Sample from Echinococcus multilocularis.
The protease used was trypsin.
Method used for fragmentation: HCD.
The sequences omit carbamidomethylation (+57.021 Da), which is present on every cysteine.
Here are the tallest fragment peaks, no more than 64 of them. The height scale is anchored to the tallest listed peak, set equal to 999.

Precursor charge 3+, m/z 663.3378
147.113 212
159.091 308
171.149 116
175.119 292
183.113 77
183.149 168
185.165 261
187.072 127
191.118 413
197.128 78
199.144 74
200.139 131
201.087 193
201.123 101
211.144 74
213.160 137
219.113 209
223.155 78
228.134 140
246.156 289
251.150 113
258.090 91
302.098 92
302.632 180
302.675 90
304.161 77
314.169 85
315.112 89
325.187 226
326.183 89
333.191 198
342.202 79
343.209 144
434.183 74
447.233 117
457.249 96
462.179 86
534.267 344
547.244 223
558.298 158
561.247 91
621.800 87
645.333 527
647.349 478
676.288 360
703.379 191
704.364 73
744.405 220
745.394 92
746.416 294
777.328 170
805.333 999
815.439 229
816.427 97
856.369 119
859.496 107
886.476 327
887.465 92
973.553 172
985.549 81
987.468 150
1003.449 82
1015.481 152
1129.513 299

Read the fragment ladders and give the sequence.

The precursor is at m/z 663.3378, its charge is 3+, and its neutral mass is 1986.992 Da.

Starting from water plus a proton (19.018), the y series reads from the C-terminus:
y1 147.113: +128.095 = K
y2 333.191: +186.078 = W
y3 447.233: +114.042 = N
y4 534.267: +87.034 = S
y5 647.349: +113.082 = L/I
y6 746.416: +99.067 = V
y7 859.496: +113.080 = L/I
y8 973.553: +114.057 = N
Step from the final y ion to the whole peptide (MH+): 1014.45 = a gap that this step does not resolve

b series, N-terminal residue first, counted from a proton (1.007):
b 547.244: +546.237 = a gap that this step does not resolve
b 676.288: +129.044 = E
b 805.333: +129.045 = E
b 1015.481: +210.148 = possibly L/I + P
b 1129.513: +114.032 = N

Partial sequence: {546.237}EE{210.148}NLVLSNWK. L is written for L/I.

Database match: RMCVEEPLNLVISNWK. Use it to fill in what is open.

- RMC[Carbamidomethyl]V: calculated 546.241, observed 546.237
- PL: calculated 210.137, observed 210.148
Total: 1987.002 Da calculated, 1986.992 Da from the precursor.

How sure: high
Ion assignments:
  147.11 y1
  333.19 y2
  447.23 y3
  534.27 y4
  647.35 y5
  746.42 y6
  859.50 y7
  973.55 y8
  547.24 b4
  676.29 b5
  805.33 b6
  1015.48 b8
  1129.51 b9
  621.80 b10++
  987.47 a8
  325.19 PLN internal
  159.09 imm(W)